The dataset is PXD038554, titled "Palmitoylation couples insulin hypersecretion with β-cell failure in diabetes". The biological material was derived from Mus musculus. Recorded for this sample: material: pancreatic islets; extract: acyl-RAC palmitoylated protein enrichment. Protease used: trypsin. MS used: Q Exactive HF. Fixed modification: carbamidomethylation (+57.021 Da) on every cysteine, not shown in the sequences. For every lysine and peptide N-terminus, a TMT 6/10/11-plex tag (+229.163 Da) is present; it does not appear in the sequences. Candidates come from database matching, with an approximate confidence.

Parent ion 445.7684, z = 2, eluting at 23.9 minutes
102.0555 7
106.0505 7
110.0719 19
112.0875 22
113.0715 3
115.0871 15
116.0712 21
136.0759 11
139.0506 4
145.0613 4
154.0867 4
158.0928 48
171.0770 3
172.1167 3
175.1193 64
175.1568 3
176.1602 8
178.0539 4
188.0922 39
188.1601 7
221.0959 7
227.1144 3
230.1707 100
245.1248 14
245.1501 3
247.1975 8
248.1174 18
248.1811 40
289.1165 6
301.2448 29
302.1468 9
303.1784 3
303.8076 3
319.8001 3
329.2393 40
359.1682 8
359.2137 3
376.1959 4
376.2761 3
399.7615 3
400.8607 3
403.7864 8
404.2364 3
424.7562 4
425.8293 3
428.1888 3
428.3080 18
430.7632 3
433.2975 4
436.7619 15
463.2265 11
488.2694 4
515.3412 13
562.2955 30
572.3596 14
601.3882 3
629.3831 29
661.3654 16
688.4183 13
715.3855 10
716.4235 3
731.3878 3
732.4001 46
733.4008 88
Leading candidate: VVSGGSR (99%)
Elemental formula: C34[13C]4H68N11[15N]O12
Intensity explained: 50%
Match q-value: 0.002
Specificity: one end was not made by the enzyme
Stretches of unproven order: none
Fragment annotation: R-NH3 immonium at 112.0875; y1-NH3 at 158.0928; y1 at 175.1193; whole tag at 230.1707; y2-NH3 at 245.1248; internal-SGGS at 289.1165; a1 at 301.2448; y3-NH3 at 302.1468; b1 at 329.2393; y4-NH3 at 359.1682; y4 at 376.1959; b2 at 428.3080; precursor-H2O^2+ at 436.7619; y5 at 463.2265; b3 at 515.3412; y6 at 562.2955; b4 at 572.3596; a5 at 601.3882; b5 at 629.3831